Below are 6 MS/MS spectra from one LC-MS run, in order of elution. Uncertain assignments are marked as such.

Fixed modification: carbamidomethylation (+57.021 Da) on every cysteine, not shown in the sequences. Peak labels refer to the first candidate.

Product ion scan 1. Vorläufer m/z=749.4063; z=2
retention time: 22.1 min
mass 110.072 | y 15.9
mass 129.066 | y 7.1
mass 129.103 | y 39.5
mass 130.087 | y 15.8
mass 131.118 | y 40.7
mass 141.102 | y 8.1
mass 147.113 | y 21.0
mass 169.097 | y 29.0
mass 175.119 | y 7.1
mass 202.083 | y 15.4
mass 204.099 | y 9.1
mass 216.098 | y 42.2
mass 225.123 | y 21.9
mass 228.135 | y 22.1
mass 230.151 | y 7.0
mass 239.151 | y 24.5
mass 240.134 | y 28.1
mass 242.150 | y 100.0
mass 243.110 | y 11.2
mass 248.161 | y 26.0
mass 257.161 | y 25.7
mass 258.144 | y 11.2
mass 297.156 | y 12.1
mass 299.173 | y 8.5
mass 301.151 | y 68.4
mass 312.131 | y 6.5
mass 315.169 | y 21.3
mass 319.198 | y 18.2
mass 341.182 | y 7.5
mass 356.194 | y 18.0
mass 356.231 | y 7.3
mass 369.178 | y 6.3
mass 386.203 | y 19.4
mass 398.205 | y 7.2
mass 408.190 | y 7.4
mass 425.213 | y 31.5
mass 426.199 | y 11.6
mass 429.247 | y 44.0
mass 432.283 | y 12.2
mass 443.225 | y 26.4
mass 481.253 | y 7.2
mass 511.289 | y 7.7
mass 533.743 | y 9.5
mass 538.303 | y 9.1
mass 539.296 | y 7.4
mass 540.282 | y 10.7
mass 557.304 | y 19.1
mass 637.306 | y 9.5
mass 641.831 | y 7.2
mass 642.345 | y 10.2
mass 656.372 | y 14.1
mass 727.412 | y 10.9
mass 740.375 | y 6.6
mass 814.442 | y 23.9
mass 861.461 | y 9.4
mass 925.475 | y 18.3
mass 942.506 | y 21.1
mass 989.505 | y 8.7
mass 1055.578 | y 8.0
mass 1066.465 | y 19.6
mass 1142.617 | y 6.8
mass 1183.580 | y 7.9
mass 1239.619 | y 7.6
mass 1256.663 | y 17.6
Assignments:
141.102,int(PA-CO)
169.097,int(PA)
202.083,int(NS)
204.099,y2
216.098,int(QS)
225.123,b2-NH3
228.135,int(VQ)
240.134,int(SAV-H2O)
242.150,b2
243.110,int(QN)
257.161,int(QK)
258.144,int(SAV)
297.156,int(NSI-H2O)
299.173,int(AVQ)
301.151,y3
315.169,int(NSI)
356.194,b3
356.231,int(VQK)
386.203,int(QSAV)
425.213,b4-H2O
426.199,b4-NH3
429.247,y4
443.225,b4
538.303,b5-H2O
540.282,y5-NH3
557.304,y5
656.372,y6
727.412,y7
814.442,y8
925.475,y9-NH3
942.506,y9
1055.578,y10
1142.617,y11
1256.663,y12
Interpretation: LQNSIQSAVQKPAN
Confidence in the match: very strong, 99%
Protein: Apolipophorin-3b (P10762)
Observed mass: 1496.798 Da
Stretches of unproven order: L1-Q2, A13-N14

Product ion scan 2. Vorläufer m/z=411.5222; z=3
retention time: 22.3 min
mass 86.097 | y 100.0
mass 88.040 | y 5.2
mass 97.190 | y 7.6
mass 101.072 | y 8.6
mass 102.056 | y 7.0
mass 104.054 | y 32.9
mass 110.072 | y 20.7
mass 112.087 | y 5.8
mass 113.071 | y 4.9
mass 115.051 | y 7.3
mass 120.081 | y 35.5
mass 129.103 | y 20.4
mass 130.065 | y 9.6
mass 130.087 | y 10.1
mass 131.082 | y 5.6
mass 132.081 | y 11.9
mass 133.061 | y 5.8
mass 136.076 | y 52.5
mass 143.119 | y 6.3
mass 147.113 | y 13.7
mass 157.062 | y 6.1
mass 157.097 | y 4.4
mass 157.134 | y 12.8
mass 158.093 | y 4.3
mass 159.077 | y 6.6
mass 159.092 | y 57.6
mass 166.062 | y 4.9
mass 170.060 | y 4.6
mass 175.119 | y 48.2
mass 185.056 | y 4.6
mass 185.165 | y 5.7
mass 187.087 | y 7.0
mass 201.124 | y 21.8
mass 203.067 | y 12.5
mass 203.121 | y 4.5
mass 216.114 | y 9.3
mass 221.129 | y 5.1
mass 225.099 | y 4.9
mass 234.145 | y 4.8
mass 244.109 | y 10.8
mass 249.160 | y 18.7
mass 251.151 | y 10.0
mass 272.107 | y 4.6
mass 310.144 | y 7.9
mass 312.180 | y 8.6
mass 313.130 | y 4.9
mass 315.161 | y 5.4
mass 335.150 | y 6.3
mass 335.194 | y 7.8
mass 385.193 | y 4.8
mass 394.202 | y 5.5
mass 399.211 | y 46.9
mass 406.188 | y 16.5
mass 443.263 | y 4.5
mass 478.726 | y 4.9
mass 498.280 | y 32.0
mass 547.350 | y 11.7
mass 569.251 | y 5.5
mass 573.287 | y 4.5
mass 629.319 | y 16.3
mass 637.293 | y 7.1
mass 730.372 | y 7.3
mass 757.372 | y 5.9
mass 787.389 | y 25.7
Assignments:
104.054,immonium M
110.072,immonium H
112.087,immonium R-NH3
158.093,y1-NH3
159.092,immonium W
175.119,y1
185.056,b2-H2O
203.067,b2
312.180,y2
315.161,y5++
385.193,y7-H2O++
394.202,y7++
399.211,y3
478.726,y8-NH3++
498.280,y4
629.319,y5
730.372,y6
787.389,y7
Interpretation: SN(deam)GWGTMVSHR
Confidence in the match: very strong, 98%
Protein: Enolase (HERILL_LOCUS8587, A0A7R8URN8)
Observed mass: 1231.545 Da
Stretches of unproven order: S1-N2, G3-W4

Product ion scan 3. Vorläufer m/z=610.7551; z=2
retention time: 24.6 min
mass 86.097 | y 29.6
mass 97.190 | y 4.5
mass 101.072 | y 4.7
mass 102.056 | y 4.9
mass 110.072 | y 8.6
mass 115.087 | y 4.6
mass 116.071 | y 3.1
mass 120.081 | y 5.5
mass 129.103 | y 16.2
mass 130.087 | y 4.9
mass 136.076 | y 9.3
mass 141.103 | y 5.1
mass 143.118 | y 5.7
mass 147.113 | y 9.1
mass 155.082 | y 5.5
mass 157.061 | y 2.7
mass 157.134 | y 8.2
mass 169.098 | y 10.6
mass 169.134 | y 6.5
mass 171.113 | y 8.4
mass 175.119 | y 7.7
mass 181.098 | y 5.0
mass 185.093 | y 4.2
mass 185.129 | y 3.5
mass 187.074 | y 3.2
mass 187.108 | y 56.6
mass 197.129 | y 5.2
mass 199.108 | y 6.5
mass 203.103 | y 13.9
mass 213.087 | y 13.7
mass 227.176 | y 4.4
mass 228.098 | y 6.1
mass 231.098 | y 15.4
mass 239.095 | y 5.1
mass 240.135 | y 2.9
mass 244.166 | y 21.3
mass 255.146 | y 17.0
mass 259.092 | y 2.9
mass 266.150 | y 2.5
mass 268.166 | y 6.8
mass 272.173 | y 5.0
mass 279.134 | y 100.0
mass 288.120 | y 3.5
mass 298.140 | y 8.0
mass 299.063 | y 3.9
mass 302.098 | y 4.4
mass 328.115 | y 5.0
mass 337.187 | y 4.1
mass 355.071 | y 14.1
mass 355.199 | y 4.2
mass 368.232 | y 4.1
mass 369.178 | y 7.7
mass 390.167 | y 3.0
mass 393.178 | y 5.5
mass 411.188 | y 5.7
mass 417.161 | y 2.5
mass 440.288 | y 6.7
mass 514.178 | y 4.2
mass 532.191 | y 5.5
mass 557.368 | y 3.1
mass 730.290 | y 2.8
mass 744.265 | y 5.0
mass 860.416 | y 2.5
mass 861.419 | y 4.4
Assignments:
102.056,immonium E
136.076,immonium Y
203.103,a2
213.087,b2-H2O
231.098,b2
279.134,y2
288.120,b3
302.098,int(GED)
328.115,int(DPD)
411.188,int(PDPT)
417.161,b4
514.178,b5-H2O
532.191,b5
744.265,b7
Interpretation: TEGEDPDPTPY
Confidence in the match: very strong, 99%
Protein: Myosin heavy chain isoform L (Mhc, A0A1B1NJ80)
Observed mass: 1219.496 Da
Stretches of unproven order: T1-E2, P6-D7, P8-T9, P10-Y11

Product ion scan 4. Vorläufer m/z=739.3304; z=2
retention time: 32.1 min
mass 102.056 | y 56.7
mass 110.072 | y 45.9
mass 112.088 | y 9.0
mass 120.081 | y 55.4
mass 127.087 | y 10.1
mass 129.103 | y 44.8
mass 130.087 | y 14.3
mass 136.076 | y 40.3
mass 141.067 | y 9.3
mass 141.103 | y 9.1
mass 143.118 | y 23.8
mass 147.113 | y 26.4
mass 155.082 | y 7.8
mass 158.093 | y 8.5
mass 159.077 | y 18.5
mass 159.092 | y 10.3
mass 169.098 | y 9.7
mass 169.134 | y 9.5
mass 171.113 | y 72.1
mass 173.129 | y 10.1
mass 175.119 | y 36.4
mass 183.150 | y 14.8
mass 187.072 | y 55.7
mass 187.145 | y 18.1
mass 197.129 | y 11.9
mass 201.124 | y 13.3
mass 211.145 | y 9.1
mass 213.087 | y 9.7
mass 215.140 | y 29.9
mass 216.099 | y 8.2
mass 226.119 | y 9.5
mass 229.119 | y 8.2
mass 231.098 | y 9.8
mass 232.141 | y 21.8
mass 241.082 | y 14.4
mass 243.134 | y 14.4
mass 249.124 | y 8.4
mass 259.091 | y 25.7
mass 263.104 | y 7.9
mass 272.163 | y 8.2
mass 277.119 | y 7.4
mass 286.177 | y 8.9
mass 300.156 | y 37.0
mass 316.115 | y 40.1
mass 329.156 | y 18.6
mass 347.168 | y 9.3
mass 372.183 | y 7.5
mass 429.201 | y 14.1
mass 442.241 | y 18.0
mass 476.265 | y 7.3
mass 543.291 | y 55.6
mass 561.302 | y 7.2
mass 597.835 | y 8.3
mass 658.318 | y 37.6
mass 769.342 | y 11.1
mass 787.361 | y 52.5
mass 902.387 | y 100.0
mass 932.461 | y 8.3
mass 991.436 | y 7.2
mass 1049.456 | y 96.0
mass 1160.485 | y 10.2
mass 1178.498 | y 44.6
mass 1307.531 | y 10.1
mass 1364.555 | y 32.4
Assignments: nothing assigned
Interpretation: unassigned
Observed mass: 1476.646 Da

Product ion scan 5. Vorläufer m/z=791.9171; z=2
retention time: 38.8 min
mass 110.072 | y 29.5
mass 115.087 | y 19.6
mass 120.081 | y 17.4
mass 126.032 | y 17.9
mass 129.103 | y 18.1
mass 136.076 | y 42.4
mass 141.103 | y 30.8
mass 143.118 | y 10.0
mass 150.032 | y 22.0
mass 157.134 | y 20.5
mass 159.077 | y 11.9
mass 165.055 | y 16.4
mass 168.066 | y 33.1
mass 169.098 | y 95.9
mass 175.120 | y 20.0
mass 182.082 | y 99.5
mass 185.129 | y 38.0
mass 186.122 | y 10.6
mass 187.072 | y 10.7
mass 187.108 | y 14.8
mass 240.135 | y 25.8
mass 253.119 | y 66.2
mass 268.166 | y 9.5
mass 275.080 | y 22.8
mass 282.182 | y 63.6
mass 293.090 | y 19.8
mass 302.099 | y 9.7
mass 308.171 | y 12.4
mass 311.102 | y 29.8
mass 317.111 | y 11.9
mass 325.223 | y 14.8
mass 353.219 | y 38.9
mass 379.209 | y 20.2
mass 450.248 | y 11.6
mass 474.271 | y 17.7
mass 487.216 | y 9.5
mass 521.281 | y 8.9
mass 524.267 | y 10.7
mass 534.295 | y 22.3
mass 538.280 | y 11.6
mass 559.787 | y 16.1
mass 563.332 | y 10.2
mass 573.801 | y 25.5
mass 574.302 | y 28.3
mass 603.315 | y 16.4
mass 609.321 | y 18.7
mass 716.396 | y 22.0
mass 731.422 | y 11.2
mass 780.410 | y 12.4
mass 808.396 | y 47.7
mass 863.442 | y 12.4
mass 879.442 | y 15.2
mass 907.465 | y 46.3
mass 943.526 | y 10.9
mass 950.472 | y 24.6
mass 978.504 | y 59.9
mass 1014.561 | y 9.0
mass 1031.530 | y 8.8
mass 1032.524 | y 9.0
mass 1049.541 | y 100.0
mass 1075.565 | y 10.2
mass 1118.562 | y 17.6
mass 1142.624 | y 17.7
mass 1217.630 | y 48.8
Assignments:
110.072,immonium H
136.076,immonium Y
157.134,int(AI-CO)
159.077,int(DA-CO)
169.098,b2-H2O
182.082,y1
185.129,int(AI)
187.072,int(DA)
187.108,b2
240.135,int(AAP)
253.119,y2
282.182,int(PAL)
308.171,int(AHV)
317.111,int(SND)
353.219,int(APAL)
379.209,int(AHVA)
487.216,b5
534.295,y5
573.801,b12++
574.302,b12++ iso1
609.321,b13++
808.396,b8
907.465,b9
978.504,b10
1031.530,b11-H2O
1032.524,b11-H2O iso1
1049.541,b11
1217.630,b13
Interpretation: VSNDAIAHVAAPALAY
Confidence in the match: very strong, 99%
Observed mass: 1581.820 Da
Stretches of unproven order: V1-S2, N3-A5, I6-H8

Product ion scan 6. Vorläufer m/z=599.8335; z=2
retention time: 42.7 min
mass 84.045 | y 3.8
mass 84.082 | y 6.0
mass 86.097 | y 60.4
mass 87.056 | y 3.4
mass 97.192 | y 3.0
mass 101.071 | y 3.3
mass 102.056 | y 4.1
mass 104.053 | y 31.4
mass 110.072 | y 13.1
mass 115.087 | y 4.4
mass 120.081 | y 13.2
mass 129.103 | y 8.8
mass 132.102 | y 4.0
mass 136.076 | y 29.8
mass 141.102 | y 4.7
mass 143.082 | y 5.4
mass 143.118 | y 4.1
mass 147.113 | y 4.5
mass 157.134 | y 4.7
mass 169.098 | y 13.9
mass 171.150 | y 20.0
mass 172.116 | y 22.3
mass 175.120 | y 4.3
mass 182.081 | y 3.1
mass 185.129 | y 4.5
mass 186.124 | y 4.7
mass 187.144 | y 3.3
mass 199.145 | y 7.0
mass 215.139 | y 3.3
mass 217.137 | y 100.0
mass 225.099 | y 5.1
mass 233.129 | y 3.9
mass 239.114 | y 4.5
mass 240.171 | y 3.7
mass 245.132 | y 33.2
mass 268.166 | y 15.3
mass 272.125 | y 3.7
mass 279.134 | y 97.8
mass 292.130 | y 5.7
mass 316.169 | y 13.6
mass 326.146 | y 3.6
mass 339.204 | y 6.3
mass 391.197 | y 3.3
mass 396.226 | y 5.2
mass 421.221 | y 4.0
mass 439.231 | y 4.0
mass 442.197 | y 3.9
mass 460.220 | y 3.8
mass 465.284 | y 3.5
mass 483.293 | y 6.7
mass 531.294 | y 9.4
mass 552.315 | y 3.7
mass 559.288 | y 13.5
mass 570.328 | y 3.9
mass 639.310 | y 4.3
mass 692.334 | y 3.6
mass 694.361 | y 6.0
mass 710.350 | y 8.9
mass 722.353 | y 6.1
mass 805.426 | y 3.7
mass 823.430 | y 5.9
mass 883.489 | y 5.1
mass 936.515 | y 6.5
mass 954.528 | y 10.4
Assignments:
84.045,immonium E-H2O
86.097,immonium L/I
102.056,immonium E
104.053,immonium M
110.072,immonium H
115.087,int(AA-CO)
132.102,y1
143.082,int(AA)
157.134,int(LA-CO)
185.129,int(LA)
187.144,int(TL-CO)
215.139,int(TL)
217.137,a2
225.099,int(SH)
239.114,int(HT)
245.132,b2
272.125,int(AAE)
316.169,b3
326.146,int(SHT)
439.231,int(LSHT)
465.284,y4-H2O
483.293,y4
552.315,y5-H2O
570.328,y5
883.489,y8
936.515,y9-H2O
954.528,y9
Interpretation: MLAAELSHTLL
Confidence in the match: very strong, 99%
Protein: Myosin light chain alkali (A0A9E7YV02)
Observed mass: 1197.652 Da
Stretches of unproven order: M1-L2, A4-L6, H8-L10

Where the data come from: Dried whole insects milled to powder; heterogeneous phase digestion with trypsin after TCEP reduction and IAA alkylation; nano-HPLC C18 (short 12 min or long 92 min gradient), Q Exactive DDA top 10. The sample: material: dried whole insect powder. Proteins were cut into peptides with trypsin. The instrument used was Q Exactive HF.